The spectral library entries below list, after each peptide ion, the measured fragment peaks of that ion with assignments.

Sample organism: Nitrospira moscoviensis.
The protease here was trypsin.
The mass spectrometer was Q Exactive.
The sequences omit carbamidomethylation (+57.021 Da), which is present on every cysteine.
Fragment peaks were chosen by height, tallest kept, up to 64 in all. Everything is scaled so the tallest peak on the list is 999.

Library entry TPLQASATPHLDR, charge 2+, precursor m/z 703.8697
101.071, 110 (imm(Q))
117.587, 40
127.086, 37
131.117, 94
136.075, 43
155.082, 43
158.092, 54 (y1-NH3)
171.112, 509 (a2)
175.118, 456 (y1)
181.096, 55 (b2-H2O)
183.149, 295 (int(PL-CO))
199.107, 539 (b2)
200.103, 106 (int(QA))
211.143, 187 (int(PL))
212.102, 52
225.123, 56
229.148, 36
235.118, 41 (int(PH))
242.149, 142 (int(LQ))
250.154, 71
284.194, 46 (a3)
287.961, 43
290.145, 62 (y2)
294.180, 277 (b3-H2O)
301.014, 39
310.138, 36
312.190, 344 (b3)
313.150, 37
313.187, 64 (int(LQA))
329.217, 201
339.202, 332 (int(PLQ))
403.230, 47 (y3)
410.237, 142 (int(PLQA))
412.249, 55
422.238, 65 (b4-H2O)
440.248, 242 (b4)
463.229, 83 (int(PHLD))
480.254, 56
493.274, 52 (b5-H2O)
511.286, 107 (b5)
539.270, 135 (y10-H2O++)
577.309, 43
619.844, 39
620.309, 92 (y5-NH3)
637.340, 585 (y5)
644.833, 70 (y12-NH3++)
653.344, 68 (y12++)
694.860, 81 (precursor-H2O++)
738.385, 231 (y6)
793.365, 47
809.422, 315 (y7)
878.441, 54 (y8-H2O)
896.455, 820 (y8)
949.490, 69
950.463, 60 (y9-NH3)
967.490, 999 (y9)
969.478, 92
1077.526, 96
1078.530, 265 (y10-NH3)
1079.511, 112
1095.548, 532 (y10)
1174.589, 40
1208.626, 304 (y11)
1209.647, 190
Certainty: 99%